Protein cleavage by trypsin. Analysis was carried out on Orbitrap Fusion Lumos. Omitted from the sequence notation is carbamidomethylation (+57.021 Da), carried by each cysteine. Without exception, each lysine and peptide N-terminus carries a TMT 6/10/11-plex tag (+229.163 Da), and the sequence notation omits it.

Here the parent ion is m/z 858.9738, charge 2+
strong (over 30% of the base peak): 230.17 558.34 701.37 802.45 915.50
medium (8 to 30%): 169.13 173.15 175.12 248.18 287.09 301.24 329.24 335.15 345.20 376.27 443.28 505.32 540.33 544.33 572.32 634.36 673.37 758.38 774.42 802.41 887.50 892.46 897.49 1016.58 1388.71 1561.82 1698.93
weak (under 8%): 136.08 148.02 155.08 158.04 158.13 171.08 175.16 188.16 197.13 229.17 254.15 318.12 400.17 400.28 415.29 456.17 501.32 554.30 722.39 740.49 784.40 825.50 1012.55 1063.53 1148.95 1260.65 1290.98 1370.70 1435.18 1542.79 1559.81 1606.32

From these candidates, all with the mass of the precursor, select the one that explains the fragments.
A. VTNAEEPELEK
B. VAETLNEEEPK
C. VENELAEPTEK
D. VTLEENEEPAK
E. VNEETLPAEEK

Candidate E, VNEETLPAEEK. How many b and y ions does each candidate match? 5 for A, 4 for B, 7 for C, 5 for D and 13 for E.

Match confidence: almost certain, 99%
Fragment ions: {"376.27": "y1+", "505.32": "y2+", "634.36": "y3+", "802.45": "y5+", "1016.58": "y7+", "1388.71": "y10+", "329.24": "b1+", "443.28": "b2+", "572.32": "b3+", "701.37": "b4+", "802.41": "b5+", "915.50": "b6+", "1012.55": "b7+", "1370.70": "y10-H2O+", "784.40": "b5-H2O+", "897.49": "b6-H2O+", "301.24": "a1+", "415.29": "a2+", "544.33": "a3+", "673.37": "a4+", "774.42": "a5+", "887.50": "a6+", "230.17": "intact tag"}